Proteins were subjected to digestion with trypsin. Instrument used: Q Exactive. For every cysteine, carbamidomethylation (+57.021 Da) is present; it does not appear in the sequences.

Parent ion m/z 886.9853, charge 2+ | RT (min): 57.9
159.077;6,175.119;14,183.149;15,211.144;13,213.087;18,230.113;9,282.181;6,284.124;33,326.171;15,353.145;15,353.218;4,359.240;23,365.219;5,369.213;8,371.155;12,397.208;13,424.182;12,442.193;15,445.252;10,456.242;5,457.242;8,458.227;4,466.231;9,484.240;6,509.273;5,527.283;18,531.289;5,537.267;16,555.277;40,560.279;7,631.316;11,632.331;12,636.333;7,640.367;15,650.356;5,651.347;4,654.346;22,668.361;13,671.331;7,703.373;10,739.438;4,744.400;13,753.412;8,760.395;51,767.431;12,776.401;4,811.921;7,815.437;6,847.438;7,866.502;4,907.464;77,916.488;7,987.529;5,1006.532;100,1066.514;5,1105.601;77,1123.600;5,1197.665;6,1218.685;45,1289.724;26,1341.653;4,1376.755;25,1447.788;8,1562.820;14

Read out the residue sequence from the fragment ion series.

The precursor m/z of 886.9853 at charge 2+ translates to a neutral mass of 1771.956 Da.

The y series is read from the C-terminus and starts from water plus a proton (19.018):
y1 175.119: +156.101 = R
y3 359.240: +184.121 = a gap (could be A + L/I, in either order)
y5 531.289: +172.049 = a gap (could be D + G, in either order)
y6 632.331: +101.042 = T
y7 703.373: +71.042 = A
y8 760.395: +57.022 = G
y9 907.464: +147.069 = F
y10 1006.532: +99.068 = V
y11 1105.601: +99.069 = V
y12 1218.685: +113.084 = L/I
y13 1289.724: +71.039 = A
y14 1376.755: +87.031 = S
y15 1447.788: +71.033 = A
y16 1562.820: +115.032 = D
Final y -> MH+: 210.14 = a gap (could be L/I + P, in either order)

b series, N-terminal end first, starting from the mass of a proton (1.007):
b2 211.144: +210.137 = a gap (could be L/I + P, in either order)
b3 326.171: +115.027 = D
b4 397.208: +71.037 = A
b5 484.240: +87.032 = S
b6 555.277: +71.037 = A
b7 668.361: +113.084 = L/I
b8 767.431: +99.070 = V
b9 866.502: +99.071 = V

So far the sequence reads [210.137]DASALVVFGAT[172.049][184.121]R, with masses in place of the unread parts. Mass does not tell L from I, so L stands for either.

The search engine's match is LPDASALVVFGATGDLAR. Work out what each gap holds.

- LP: calculated 210.137, observed 210.137
- GD: calculated 172.048, observed 172.049
- LA: calculated 184.121, observed 184.121
The whole peptide comes to 1771.947 Da, against 1771.956 measured.

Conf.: 99%
What each peak is: {"int(AS)": 159.08, "y1": 175.12, "a2": 183.15, "b2": 211.14, "int(PD)": 213.09, "int(ASA)": 230.11, "int(PDA)": 284.12, "b3": 326.17, "y3": 359.24, "a4": 369.21, "int(PDAS)": 371.16, "b4": 397.21, "int(PDASA)": 442.19, "y4-NH3": 457.24, "b5-H2O": 466.23, "b5": 484.24, "a6": 527.28, "y5": 531.29, "b6-H2O": 537.27, "b6": 555.28, "y6": 632.33, "a7": 640.37, "b7-H2O": 650.36, "b7": 668.36, "y7": 703.37, "a8": 739.44, "y8": 760.40, "b8": 767.43, "b9": 866.50, "y9": 907.46, "y10": 1006.53, "y11": 1105.60, "y12": 1218.69, "y13": 1289.72, "y14": 1376.76, "y15": 1447.79, "y16": 1562.82}